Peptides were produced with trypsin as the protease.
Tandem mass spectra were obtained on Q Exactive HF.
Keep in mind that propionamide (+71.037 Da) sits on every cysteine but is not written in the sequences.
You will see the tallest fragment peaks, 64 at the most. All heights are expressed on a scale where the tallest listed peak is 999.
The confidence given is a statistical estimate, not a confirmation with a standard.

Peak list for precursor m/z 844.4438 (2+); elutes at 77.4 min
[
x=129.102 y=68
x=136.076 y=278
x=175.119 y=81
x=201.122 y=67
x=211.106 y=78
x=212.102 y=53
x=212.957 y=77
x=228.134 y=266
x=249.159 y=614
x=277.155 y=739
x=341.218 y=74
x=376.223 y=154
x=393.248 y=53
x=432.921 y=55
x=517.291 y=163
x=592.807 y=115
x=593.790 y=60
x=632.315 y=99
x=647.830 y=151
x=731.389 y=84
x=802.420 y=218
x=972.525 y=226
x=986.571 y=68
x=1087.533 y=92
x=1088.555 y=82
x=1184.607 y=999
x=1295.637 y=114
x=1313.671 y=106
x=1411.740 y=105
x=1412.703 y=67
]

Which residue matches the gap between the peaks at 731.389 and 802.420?
With a residue mass of 71.037, alanine (A) matches the gap of 71.031.

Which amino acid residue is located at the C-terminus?
Arginine [R].

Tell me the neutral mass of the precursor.
1686.873 Da, found by subtracting 1.00728 from the m/z and multiplying the difference by 2.

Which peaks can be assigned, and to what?
* 175.119 = y1 +R
* 517.291 = y4 +WVG
* 632.315 = y5 +D
* 731.389 = y6 +V
* 802.420 = y7 +A
* 972.525 = y9 +GL
* 1184.607 = y11 +PD
* 592.807 = y11++
* 1411.740 = y13 +VQ
* 277.155 = b2 +YI
* 376.223 = b3 +V
* 1295.637 = y12-NH3
* 647.830 = y12-H2O++
* 249.159 = a2
* 228.134 = int. VQ
* 341.218 = int. IVQ
* 136.076 = imm Y

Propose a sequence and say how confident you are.
YIVQPDGLAVDWVGR (0.99)

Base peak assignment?
mz=1184.607; ion=y11; description=the last 11 residues (PDGLAVDWVGR), charge 1+

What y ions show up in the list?
y1, y4, y5, y6, y7, y9, y11 and y13.